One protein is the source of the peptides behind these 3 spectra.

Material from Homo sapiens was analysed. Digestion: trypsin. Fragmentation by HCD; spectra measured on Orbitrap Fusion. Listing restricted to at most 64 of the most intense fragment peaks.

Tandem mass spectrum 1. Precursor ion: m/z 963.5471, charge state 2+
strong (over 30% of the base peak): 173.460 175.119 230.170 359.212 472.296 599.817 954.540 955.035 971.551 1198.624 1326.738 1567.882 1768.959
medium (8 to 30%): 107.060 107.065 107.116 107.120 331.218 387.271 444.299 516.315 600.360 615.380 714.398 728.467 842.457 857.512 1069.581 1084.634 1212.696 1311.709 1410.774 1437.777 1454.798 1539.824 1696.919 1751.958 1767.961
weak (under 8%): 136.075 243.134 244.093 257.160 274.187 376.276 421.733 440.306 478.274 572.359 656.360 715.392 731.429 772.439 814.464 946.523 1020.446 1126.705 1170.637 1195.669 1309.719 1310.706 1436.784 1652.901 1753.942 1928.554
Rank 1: [+229.1629]-ELQNQLNEIVELVR (secure)
Marked peaks:
m/z 175.119: y1
m/z 230.170: whole tag
m/z 243.134: int(EI)
m/z 244.093: int(NE)
m/z 257.160: y2-NH3
m/z 274.187: y2
m/z 331.218: a1
m/z 359.212: b1
m/z 387.271: y3
m/z 444.299: a2
m/z 472.296: b2
m/z 516.315: y4
m/z 572.359: a3
m/z 600.360: b3
m/z 615.380: y5
m/z 714.398: b4
m/z 728.467: y6
m/z 814.464: a5
m/z 842.457: b5
m/z 857.512: y7
m/z 954.540: p-H2O 2+
m/z 955.035: p-NH3 2+
m/z 971.551: y8
m/z 1069.581: b7
m/z 1084.634: y9
m/z 1170.637: a8
m/z 1195.669: y10-NH3
m/z 1198.624: b8
m/z 1212.696: y10
m/z 1309.719: y11-NH3
m/z 1311.709: b9
m/z 1326.738: y11
m/z 1410.774: b10
m/z 1436.784: y12-H2O
m/z 1437.777: y12-NH3
m/z 1454.798: y12
m/z 1539.824: b11
m/z 1567.882: y13
m/z 1652.901: b12
m/z 1751.958: b13

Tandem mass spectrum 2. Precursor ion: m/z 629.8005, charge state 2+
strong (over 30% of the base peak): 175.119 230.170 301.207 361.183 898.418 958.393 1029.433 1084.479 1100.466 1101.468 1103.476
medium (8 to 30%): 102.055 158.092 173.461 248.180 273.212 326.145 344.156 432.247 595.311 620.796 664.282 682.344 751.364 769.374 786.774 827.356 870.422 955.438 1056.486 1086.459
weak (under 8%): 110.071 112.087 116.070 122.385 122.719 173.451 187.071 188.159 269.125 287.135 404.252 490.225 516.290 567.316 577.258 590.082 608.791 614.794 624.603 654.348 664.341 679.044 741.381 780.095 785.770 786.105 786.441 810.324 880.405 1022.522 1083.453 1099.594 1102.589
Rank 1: [+229.1629]-AMYSSEGER (secure)
Marked peaks:
m/z 102.055: Imm-E
m/z 112.087: Imm-R-NH3
m/z 158.092: y1-NH3
m/z 175.119: y1
m/z 187.071: int(EG)
m/z 230.170: whole tag
m/z 273.212: a1
m/z 287.135: y2-NH3
m/z 301.207: b1
m/z 344.156: y3-NH3
m/z 361.183: y3
m/z 404.252: a2
m/z 432.247: b2
m/z 490.225: y4
m/z 567.316: a3
m/z 577.258: y5
m/z 595.311: b3
m/z 620.796: p-H2O 2+
m/z 654.348: a4
m/z 682.344: b4
m/z 741.381: a5
m/z 751.364: b5-H2O
m/z 769.374: b5
m/z 810.324: y7-NH3
m/z 827.356: y7
m/z 870.422: a6
m/z 880.405: b6-H2O
m/z 898.418: b6
m/z 955.438: b7
m/z 958.393: y8
m/z 1056.486: a8
m/z 1084.479: b8

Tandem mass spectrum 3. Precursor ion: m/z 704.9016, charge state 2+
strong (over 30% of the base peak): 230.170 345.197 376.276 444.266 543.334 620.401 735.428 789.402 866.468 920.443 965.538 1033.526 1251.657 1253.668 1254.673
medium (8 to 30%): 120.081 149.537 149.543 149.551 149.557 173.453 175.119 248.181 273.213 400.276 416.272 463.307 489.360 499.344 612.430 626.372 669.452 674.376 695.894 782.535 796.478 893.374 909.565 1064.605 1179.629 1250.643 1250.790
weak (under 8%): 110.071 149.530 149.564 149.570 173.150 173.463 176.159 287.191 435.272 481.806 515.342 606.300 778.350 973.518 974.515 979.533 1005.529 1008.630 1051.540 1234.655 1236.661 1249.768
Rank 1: [+229.1629]-DVVMDMIK[+229.1629] (secure)
Marked peaks:
m/z 230.170: whole tag
m/z 345.197: b1
m/z 376.276: y1
m/z 416.272: a2
m/z 444.266: b2
m/z 489.360: y2
m/z 515.342: a3
m/z 543.334: b3
m/z 620.401: y3
m/z 674.376: b4
m/z 695.894: p-H2O 2+
m/z 735.428: y4
m/z 789.402: b5
m/z 866.468: y5
m/z 920.443: b6
m/z 965.538: y6
m/z 1005.529: a7
m/z 1033.526: b7
m/z 1064.605: y7
Likely interfering peptide: [+229.1629]-GLVLGIYSK[+229.1629] (2+, m/z 704.45): b2 400.276, y2 463.307, b3 499.344, b4 612.430, y3 626.372, b5 669.452, b6 782.535, y5 796.478, y6 909.565, y7 1008.630

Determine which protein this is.
Dynein axonemal heavy chain 12 (DNAH12, Q6ZR08).